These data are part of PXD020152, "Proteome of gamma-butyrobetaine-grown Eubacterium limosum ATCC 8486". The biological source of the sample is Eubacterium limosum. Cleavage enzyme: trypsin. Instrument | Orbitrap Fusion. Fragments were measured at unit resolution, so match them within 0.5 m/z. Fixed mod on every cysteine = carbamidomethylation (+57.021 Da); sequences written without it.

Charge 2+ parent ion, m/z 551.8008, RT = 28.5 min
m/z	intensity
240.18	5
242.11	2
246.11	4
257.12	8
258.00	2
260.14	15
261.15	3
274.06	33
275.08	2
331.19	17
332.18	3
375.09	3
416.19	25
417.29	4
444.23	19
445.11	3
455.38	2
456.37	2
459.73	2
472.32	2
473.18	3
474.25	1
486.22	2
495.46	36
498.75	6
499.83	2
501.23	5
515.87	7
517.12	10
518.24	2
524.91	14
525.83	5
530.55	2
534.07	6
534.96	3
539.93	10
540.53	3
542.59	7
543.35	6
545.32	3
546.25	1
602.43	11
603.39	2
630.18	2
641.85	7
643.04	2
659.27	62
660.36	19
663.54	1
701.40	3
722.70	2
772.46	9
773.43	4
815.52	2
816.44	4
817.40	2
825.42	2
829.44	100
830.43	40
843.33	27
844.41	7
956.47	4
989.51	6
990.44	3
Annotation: 260.14 (y2 +IK); 375.09 (y3 +D); 545.32 (y5 +GL); 602.43 (y6 +G); 659.27 (y7 +G); 772.46 (y8 +I); 829.44 (y9 +G); 989.51 (y10 +C); 495.46 (y10^2); 274.06 (b2 +IC); 331.19 (b3 +G); 444.23 (b4 +I); 501.23 (b5 +G); 843.33 (b9); 956.47 (b10 +I); 257.12 (b2-17); 825.42 (b9-18); 246.11 (a2); 416.19 (a4); 445.11 (b4 isotope); 603.39 (y6 isotope); 660.36 (y7 isotope); 773.43 (y8 isotope); 830.43 (y9 isotope); 844.41 (b9 isotope); 990.44 (y10 isotope)
Match: ICGIGGGLDIK
Probability correct: 0.99
Other candidates: nothing close
Modified residues: only the fixed ones
Backbone bonds with an ion: 9 of 10
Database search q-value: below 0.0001
Observed mass: 1101.587 Da
Order taken from the database: G7-L8